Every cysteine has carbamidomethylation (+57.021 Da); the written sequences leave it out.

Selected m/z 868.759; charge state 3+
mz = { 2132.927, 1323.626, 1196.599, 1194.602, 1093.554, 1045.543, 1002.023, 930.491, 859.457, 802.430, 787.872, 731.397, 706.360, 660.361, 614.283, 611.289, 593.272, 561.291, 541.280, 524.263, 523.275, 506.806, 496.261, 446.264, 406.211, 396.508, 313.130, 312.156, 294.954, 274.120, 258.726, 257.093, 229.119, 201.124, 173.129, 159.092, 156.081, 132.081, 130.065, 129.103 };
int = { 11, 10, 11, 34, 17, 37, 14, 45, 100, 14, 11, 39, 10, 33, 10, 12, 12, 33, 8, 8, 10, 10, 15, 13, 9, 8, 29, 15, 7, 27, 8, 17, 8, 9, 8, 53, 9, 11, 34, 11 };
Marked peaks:
446.264  y4
561.291  y5
660.361  y6
731.397  y7
802.430  y8
859.457  y9
930.491  y10
1093.554  y11
1194.602  y12
1002.023  y19(2+)
229.119  b2
129.103  y1-H2O
201.124  a2
Proposed peptide: EVDEQ(+0.98)PQHPLHVTYAGAAVDELGK
Certainty: very likely, 85%
Also possible: nothing close
Explained intensity: 47% | Protein: Phosphatidylethanolamine-binding protein 1 (PEBP1, P30086) | Position in protein: 16-39 | Taxon: Homo sapiens

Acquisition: Source species: Homo sapiens. Dissociation method: HCD.